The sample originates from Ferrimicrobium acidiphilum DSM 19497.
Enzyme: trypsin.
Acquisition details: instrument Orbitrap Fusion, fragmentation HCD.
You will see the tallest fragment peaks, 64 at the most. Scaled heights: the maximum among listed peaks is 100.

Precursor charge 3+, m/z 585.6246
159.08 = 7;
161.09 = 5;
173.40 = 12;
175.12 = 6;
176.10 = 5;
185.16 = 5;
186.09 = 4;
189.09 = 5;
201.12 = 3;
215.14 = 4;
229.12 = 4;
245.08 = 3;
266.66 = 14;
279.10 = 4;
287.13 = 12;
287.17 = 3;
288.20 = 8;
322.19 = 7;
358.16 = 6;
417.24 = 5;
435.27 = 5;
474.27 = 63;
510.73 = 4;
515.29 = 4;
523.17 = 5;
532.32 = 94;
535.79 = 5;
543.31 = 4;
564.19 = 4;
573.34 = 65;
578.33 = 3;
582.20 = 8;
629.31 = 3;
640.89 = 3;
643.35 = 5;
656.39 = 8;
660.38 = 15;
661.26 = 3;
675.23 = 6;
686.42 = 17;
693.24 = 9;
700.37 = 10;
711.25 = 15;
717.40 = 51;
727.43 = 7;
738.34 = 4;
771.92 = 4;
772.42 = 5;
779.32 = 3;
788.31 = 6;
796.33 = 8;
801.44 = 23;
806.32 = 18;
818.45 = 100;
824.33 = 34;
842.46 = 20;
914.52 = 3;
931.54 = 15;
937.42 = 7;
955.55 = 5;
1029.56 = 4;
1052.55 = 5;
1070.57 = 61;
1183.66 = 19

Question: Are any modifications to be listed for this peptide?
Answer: None.

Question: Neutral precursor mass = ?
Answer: M = (m/z − 1.00728) × 3 = 1753.852 Da.

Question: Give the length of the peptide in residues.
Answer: Residue count: 15.

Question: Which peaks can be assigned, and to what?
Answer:
175.12  y1 +R
322.19  y2 +F
435.27  y3 +I
532.32  y4 +P
266.66  y4 2+
660.38  y5 +Q
717.40  y6 +G
818.45  y7 +T
931.54  y8 +I
189.09  b2 +TS
582.20  b5 +DYD
711.25  b6 +E
824.33  b7 +L
937.42  b8 +I
515.29  y4-NH3
643.35  y5-NH3
700.37  y6-NH3
914.52  y8-NH3
578.33  y10-H2O 2+
564.19  b5-H2O
693.24  b6-H2O
806.32  b7-H2O
161.09  a2
796.33  a7
159.08  internal TG
186.09  internal GQ
215.14  internal IT
245.08  internal DE
279.10  internal DY
287.13  internal TGQ
358.16  internal DEL
523.17  internal DYDE

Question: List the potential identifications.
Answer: TSDYDELITGQPIFR
How sure: 0.99
Likely co-fragmented peptide: AKLETLADLDIVGEIR/3 at m/z 586.00, with y2 288.20, y3 417.24, y4 474.27, b5 543.31, y5 573.34, b6 656.39, y6 686.42, b7 727.43, y7 801.44, b8 842.46, b9 955.55, y9 1029.56, b10 1070.57, b11 1183.66